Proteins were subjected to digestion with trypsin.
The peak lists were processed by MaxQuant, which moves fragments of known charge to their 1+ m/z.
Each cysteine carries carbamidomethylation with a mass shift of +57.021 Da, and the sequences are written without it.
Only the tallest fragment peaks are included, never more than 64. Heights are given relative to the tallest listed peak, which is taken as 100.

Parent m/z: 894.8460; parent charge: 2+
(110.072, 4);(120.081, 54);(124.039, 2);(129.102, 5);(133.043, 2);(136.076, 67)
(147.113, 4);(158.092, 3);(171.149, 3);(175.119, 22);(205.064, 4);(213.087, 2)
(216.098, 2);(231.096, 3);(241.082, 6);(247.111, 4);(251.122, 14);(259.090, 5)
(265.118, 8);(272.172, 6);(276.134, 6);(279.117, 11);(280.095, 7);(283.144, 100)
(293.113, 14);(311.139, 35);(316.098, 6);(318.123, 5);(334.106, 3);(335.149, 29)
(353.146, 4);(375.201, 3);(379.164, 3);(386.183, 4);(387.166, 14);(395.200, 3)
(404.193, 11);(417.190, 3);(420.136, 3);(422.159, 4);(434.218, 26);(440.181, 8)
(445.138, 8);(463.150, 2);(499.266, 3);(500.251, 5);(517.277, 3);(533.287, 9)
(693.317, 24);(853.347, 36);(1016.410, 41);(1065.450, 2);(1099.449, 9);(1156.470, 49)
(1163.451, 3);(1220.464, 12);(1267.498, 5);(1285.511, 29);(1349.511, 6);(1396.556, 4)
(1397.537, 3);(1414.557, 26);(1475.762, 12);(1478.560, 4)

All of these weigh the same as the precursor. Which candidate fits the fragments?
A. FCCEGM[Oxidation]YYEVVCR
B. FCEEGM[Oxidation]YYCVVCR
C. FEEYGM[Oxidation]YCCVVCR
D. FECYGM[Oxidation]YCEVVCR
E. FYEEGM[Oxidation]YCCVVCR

E; FYEEGM[Oxidation]YCCVVCR.

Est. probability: 99%
Assignments:
- 120.081: imm(F)
- 133.043: imm(C(cam))
- 136.076: imm(Y)
- 158.092: y1-17
- 175.119: y1
- 205.064: GM[Oxidation] internal
- 265.118: YE-28 internal
- 283.144: a2
- 293.113: YE internal
- 311.139: b2
- 316.098: EGM[Oxidation]-18 internal
- 318.123: y2-17
- 334.106: EGM[Oxidation] internal
- 335.149: y2
- 417.190: y3-17
- 420.136: CCV internal
- 422.159: YEE internal
- 434.218: y3
- 440.181: b3
- 463.150: EEGM[Oxidation] internal
- 533.287: y4
- 693.317: y5
- 853.347: y6
- 1016.410: y7
- 1099.449: y8-64
- 1156.470: y9-64
- 1163.451: y8
- 1220.464: y9
- 1285.511: y10-64
- 1349.511: y10
- 1414.557: y11-64
- 1478.560: y11